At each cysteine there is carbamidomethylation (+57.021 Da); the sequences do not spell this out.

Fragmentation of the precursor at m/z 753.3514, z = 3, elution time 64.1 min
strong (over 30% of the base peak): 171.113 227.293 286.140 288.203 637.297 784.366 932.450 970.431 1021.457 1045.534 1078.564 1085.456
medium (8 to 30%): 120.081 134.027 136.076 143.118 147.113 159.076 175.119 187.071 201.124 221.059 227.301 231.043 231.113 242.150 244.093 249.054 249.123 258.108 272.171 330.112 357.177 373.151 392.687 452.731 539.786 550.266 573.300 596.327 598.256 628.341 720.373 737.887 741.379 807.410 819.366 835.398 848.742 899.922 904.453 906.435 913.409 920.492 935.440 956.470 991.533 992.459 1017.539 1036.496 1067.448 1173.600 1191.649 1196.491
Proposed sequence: unassigned

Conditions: Organism of origin: Homo sapiens. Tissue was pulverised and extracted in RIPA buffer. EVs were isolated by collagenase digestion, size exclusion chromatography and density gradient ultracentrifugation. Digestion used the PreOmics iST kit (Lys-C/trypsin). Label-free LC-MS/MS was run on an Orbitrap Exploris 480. Proteolytic enzyme: trypsin. Note that the data were acquired on Orbitrap Exploris 480 with HCD fragmentation.